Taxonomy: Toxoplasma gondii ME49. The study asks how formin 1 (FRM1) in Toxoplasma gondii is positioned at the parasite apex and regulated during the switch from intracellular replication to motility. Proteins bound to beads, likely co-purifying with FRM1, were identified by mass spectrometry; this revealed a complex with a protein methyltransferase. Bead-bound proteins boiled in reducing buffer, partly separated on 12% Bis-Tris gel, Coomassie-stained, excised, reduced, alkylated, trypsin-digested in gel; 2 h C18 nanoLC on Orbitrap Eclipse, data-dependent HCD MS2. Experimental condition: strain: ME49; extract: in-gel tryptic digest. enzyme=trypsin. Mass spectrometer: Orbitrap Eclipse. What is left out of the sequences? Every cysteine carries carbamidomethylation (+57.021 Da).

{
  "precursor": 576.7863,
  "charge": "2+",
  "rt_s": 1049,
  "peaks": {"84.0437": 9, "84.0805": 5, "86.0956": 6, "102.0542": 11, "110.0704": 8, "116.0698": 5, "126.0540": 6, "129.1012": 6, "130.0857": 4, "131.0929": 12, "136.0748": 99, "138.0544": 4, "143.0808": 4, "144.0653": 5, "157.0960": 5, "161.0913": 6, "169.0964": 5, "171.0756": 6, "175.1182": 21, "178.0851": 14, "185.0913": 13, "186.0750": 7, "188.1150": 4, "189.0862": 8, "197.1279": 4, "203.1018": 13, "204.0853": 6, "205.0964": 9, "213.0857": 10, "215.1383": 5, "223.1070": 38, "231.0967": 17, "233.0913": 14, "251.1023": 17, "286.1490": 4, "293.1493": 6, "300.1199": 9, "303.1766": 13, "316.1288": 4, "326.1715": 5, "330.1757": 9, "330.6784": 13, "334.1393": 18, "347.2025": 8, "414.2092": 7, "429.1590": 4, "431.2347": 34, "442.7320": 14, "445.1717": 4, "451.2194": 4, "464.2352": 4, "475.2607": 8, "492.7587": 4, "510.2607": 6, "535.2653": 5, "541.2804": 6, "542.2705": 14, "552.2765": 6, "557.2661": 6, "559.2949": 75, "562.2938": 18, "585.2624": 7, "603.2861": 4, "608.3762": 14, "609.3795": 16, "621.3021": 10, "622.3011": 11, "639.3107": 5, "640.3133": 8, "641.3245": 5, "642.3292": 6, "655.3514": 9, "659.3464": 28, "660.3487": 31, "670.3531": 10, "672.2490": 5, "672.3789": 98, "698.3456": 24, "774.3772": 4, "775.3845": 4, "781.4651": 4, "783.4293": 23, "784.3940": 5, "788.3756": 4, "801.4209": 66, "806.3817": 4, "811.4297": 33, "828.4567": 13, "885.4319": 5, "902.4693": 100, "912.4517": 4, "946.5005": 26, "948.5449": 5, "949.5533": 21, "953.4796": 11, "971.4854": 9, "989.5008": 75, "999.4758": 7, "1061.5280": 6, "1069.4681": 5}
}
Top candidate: YSTELQQQR
P(correct): 0.99
Not ruled out: none in contention
Mods: none; Formula: C48H77N15O18; Error: +0.8 ppm; Intensity explained: 57%; Backbone bonds with an ion: 8 of 8; Source protein: PH domain-containing protein (TGME49_202120, S8GEJ5); Taxon: Toxoplasma gondii; Measured neutral mass: 1151.558 Da
Peak assignments: y1 at 175.1182; y2 at 303.1766; y3 at 431.2347; y4 at 559.2949; y5 at 672.3789; y6 at 801.4209; y7 at 902.4693; y8 at 989.5008; b2 at 251.1023; y2-NH3 at 286.1490; y3-NH3 at 414.2092; y4-H2O at 541.2804; y4-NH3 at 542.2705; y5-NH3 at 655.3514; y6-NH3 at 784.3940; y7-H2O++ at 442.7320; y8-H2O at 971.4854; b2-H2O at 233.0913; b3-H2O at 334.1393; a2 at 223.1070; int ST-CO at 161.0913; int ST-H2O at 171.0756; int ST at 189.0862; int TE-CO at 203.1018; int TE-H2O at 213.0857; int TE at 231.0967; E-H2O immonium at 84.0437; L/I immonium at 86.0956; E immonium at 102.0542; Y immonium at 136.0748